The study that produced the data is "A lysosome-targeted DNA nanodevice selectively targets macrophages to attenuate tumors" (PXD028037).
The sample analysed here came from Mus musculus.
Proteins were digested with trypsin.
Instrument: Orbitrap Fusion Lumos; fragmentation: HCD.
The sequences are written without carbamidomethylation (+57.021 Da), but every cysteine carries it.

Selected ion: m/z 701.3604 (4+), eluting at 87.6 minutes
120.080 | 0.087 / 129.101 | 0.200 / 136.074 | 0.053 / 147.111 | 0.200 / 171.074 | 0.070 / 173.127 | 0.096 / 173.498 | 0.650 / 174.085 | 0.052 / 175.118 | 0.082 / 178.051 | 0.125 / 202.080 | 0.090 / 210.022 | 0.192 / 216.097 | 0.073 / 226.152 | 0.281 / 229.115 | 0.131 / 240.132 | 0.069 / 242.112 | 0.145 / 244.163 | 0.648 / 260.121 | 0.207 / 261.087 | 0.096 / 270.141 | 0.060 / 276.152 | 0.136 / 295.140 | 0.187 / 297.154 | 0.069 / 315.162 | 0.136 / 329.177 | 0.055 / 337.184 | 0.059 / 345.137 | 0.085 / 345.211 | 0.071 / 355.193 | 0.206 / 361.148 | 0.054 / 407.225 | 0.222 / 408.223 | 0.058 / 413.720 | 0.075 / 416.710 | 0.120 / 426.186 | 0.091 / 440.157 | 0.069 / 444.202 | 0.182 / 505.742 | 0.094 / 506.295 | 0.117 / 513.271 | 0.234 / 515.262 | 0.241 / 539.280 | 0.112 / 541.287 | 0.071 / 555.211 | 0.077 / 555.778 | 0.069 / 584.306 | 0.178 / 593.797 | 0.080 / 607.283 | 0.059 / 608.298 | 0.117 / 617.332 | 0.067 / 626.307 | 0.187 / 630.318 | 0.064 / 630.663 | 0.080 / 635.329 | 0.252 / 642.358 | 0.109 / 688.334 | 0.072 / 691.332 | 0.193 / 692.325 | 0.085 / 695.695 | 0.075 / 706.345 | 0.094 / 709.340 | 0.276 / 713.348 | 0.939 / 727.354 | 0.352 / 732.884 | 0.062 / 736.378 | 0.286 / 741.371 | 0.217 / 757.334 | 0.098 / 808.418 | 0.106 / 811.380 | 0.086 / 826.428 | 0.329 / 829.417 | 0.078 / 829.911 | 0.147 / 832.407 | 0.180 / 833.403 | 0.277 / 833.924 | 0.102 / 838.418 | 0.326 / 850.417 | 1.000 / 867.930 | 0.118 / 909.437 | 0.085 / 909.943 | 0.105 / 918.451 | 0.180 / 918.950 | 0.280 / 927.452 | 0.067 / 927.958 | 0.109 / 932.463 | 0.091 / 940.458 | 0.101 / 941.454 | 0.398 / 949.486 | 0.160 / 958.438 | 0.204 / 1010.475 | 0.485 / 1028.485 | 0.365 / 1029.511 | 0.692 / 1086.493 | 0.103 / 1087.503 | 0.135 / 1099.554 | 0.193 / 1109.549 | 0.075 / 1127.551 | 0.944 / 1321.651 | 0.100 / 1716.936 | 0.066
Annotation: {"y1-H2O": 129.101, "imm(Y)": 136.074, "y1": 147.111, "y2-H2O": 226.152, "internal LD": 229.115, "y2": 244.163, "internal TVN-H2O": 297.154, "internal TVN": 315.162, "internal PKE-H2O": 337.184, "internal NTE": 345.137, "internal PKE": 355.193, "y3": 407.225, "b7^2": 413.720, "y7-H2O^2": 416.710, "internal VNTE": 444.202, "b9-H2O^2": 505.742, "y4": 506.295, "b4": 513.271, "b5": 584.306, "internal PKEPSS": 626.307, "y5": 635.329, "b6": 713.348, "y6": 736.378, "b13^2": 741.371, "b7-H2O": 808.418, "b7": 826.428, "y15-H2O^2": 829.417, "y15-NH3^2": 829.911, "y7-H2O": 832.407, "y15^2": 838.418, "y7": 850.417, "b16-H2O^2": 867.930, "b17-H2O^2": 918.451, "b17-H2O^2+i": 918.950, "b17^2": 927.452, "b17^2+i": 927.958, "y8-NH3": 932.463, "b8": 941.454, "y8": 949.486, "b9-H2O": 1010.475, "b9": 1028.485, "a10": 1099.554, "b10-H2O": 1109.549, "b10": 1127.551, "y12": 1321.651}
Peptide: RLQDAELDSVPKEPSSTVNTEVYPK
Probability correct: 0.99
Could also be: none in contention
Modified residues: none; Calculated monoisotopic mass: 2801.4083 Da; Error: +1.5 ppm; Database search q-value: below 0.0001; Taxon: Mus musculus; Observed mass: 2801.412 Da; Stretches of unproven order: R1-D4, P11-E13, P14-T17